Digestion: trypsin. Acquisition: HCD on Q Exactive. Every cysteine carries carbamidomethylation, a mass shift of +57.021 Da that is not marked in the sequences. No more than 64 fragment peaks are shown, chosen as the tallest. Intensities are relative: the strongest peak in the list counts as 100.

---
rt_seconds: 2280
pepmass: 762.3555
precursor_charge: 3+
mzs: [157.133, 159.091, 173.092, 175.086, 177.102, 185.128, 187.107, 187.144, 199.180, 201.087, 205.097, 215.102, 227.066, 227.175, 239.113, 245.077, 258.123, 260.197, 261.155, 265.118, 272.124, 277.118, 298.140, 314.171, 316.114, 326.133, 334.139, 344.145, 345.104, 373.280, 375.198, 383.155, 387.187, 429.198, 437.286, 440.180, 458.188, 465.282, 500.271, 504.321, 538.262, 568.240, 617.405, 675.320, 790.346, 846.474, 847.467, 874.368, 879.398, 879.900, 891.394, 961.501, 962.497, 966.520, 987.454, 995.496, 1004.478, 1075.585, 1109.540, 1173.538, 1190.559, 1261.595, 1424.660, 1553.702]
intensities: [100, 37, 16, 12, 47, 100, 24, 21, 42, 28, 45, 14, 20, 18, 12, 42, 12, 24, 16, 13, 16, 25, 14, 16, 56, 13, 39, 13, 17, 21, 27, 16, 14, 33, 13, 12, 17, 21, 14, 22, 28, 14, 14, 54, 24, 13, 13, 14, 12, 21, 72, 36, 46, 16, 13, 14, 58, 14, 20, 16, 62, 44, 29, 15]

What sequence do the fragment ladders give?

The precursor, m/z 762.3555 with charge state 3+, has neutral mass 2284.045 Da.

Series: y; read from: C-terminus; start: water plus a proton (19.018):
y2 261.155: +242.137 = maybe E + L/I, or K + N; order not shown
y3 375.198: +114.043 = N
y4 538.262: +163.064 = Y
y5 675.320: +137.058 = H
y6 790.346: +115.026 = D
y7 891.394: +101.048 = T
y8 1004.478: +113.084 = L/I
y9 1190.559: +186.081 = W
y10 1261.595: +71.036 = A
y11 1424.660: +163.065 = Y
y12 1553.702: +129.042 = E
The whole peptide (MH+) lies 731.35 above the last y ion, matching unidentified residues

The b series is read from the N-terminus and starts from a proton (1.007):
b2 185.128: +184.121 = maybe A + L/I; order not shown
b3 314.171: +129.043 = E
b4 429.198: +115.027 = D

Across the two ladders, b 429.198 to the complement of y 1553.702: 303.16 = maybe F + R; order not shown

Sequence with mass gaps: [gap 184.121]ED[gap 303.16]EYAWLTDHYN[gap 242.137]. L = Leu or Ile.

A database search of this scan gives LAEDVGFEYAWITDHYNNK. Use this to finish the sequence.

- LA: calculated 184.121, observed 184.121
- VGF: calculated 303.158, observed 303.16
- NK: calculated 242.138, observed 242.137
Its calculated mass is 2284.044 Da, and the precursor gives 2284.045.

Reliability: 0.99
Identified fragments:
157.133: a2
159.091: imm. W
173.092: internal AE-CO
177.102: internal GF-CO
185.128: b2
187.107: internal DV-CO
201.087: internal AE
205.097: internal GF
215.102: internal DV
227.066: internal ED-H2O
245.077: internal ED
258.123: internal AW
261.155: y2
272.124: internal DVG
277.118: internal FE
314.171: b3
316.114: internal AED
326.133: internal EDV-H2O
334.139: internal GFE
344.145: internal EDV
375.198: y3
429.198: b4
440.180: internal FEY
538.262: y4
675.320: y5
790.346: y6
874.368: y7-NH3
879.398: y14++
879.900: y14++ isotope
891.394: y7
987.454: y8-NH3
1004.478: y8
1173.538: y9-NH3
1190.559: y9
1261.595: y10
1424.660: y11
1553.702: y12